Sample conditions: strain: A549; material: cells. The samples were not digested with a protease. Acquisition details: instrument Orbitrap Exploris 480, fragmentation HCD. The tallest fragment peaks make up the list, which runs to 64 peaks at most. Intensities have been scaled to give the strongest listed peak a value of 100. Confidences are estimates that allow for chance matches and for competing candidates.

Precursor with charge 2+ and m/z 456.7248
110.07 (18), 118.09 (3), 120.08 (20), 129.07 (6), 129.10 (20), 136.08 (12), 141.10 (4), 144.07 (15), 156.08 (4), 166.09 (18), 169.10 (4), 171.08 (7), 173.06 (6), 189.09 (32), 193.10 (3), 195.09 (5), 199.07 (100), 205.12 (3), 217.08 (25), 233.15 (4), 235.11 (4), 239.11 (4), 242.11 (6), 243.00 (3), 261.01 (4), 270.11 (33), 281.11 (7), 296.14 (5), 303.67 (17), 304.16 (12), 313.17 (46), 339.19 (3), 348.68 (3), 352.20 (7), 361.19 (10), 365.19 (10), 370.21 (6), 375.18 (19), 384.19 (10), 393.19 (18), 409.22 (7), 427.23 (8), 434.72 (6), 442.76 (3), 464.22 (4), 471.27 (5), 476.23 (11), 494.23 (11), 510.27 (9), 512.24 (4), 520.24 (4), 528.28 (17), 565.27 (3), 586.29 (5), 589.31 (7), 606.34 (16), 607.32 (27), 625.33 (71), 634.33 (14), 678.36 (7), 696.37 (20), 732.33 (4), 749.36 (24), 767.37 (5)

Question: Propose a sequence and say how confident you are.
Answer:
#1 DTAPTGHTL (confidence 0.99)

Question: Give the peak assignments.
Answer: b2-H2O at 199.07; y6 at 625.33; y6(2+) at 313.17; b3-H2O at 270.11; a2 at 189.09; y6-H2O at 607.32; b2 at 217.08; y7 at 696.37; immonium H at 110.07; int. PTGH at 393.19; y5 at 528.28; y6-H2O(2+) at 304.16; int. PTGHT at 494.23; y5-H2O at 510.27; y4 at 427.23; y7-H2O at 678.36; y4-H2O at 409.22; y3-H2O at 352.20; y3 at 370.21; int. TGH at 296.14; int. GH at 195.09; int. AP-CO at 141.10; int. AP at 169.10; y2 at 233.15; int. HT at 239.11; y7(2+) at 348.68

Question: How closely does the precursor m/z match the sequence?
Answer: The theoretical m/z is 456.7247, which gives an error of +0.2 ppm.